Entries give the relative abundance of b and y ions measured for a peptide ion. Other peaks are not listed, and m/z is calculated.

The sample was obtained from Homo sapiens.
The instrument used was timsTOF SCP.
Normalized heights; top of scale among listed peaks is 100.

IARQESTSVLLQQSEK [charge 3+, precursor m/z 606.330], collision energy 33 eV
[
276.1554: 8.8% y2
299.6690: 38.8% b5²⁺
341.2296: 41.0% b3
343.1850: 42.8% b6²⁺
363.1874: 32.6% y3
366.6980: 21.2% y6²⁺
423.2400: 64.1% y7²⁺
437.2249: 34.1% b8²⁺
469.2881: 17.2% b4
486.7591: 46.9% b9²⁺
491.2460: 38.1% y4
543.3011: 46.1% b10²⁺
598.3307: 21.6% b5
619.3046: 48.3% y5
685.3628: 28.2% b6
732.3887: 100.0% y6
786.4105: 31.9% b7
845.4727: 8.8% y7
873.4424: 54.9% b8
944.5411: 7.3% y8
972.5109: 15.7% b9
1031.5731: 28.2% y9
1085.5950: 24.9% b10
1132.6208: 16.1% y10
]

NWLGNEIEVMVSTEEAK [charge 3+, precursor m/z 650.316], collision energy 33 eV
[
174.0999: 7.8% y3²⁺
347.1925: 57.4% y3
414.2136: 71.3% b3
471.2350: 99.1% b4
476.2351: 87.0% y4
577.2828: 100.0% y5
585.2780: 34.8% b5
664.3148: 76.5% y6
714.3206: 92.2% b6
763.3832: 98.2% y7
768.3665: 30.4% y14²⁺
827.4046: 44.3% b7
894.4237: 68.7% y8
917.9482: 8.7% y16²⁺
956.4472: 41.7% b8
993.4921: 66.9% y9
1122.5347: 41.7% y10
]

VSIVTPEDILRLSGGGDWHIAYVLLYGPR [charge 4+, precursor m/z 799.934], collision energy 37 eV
[
300.1918: 91.3% b3
329.1932: 56.6% y3
399.2602: 48.5% b4
492.2565: 51.0% y4
718.4246: 51.5% y6
744.4116: 75.5% y12²⁺
801.9250: 100.0% y13²⁺
817.4930: 41.8% y7
980.5564: 21.4% y8
1051.5935: 27.1% y9
]

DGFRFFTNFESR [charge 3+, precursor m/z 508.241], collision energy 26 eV
[
262.1510: 36.6% y2
385.6847: 100.0% b6²⁺
391.1936: 61.6% y3
476.2252: 47.7% b4
538.2620: 52.9% y4
602.2989: 28.5% y9²⁺
623.2936: 30.2% b5
652.3049: 65.1% y5
674.8015: 42.4% b11²⁺
704.3439: 55.8% y11²⁺
753.3526: 45.9% y6
770.3621: 22.7% b6
871.4097: 22.7% b7
900.4210: 46.5% y7
985.4526: 29.1% b8
]